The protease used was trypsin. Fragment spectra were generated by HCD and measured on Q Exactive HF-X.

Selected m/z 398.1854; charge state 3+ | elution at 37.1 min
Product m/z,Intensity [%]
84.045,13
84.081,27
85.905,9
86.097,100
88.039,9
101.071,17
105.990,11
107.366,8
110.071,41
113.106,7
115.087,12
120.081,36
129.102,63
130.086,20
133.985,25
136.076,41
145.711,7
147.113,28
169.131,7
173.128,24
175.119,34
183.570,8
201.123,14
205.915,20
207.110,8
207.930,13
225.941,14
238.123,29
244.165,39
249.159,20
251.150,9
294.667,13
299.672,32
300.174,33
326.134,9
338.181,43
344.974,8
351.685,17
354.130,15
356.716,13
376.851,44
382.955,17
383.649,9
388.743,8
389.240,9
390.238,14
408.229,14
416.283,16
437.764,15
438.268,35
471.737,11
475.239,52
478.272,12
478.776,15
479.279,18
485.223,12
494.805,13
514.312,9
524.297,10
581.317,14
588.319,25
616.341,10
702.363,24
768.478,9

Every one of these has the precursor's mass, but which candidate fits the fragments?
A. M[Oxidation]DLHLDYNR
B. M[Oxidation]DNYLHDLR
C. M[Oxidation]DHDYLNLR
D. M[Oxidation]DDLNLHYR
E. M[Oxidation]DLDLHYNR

D, peptide M[Oxidation]DDLNLHYR. b and y ions matched to peaks: 1 for A, 1 for B, 1 for C, 9 for D and 3 for E.

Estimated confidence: confident, 99%
Assignments: 86.097 (imm. L/I), 88.039 (imm. D), 110.071 (imm. H), 136.076 (imm. Y), 175.119 (y1), 238.123 (y3++), 294.667 (y4++), 338.181 (y2), 351.685 (y5++), 376.851 (precursor-CH4SO+++), 408.229 (y6++), 475.239 (y3), 478.272 (internal LNLH), 588.319 (y4), 702.363 (y5)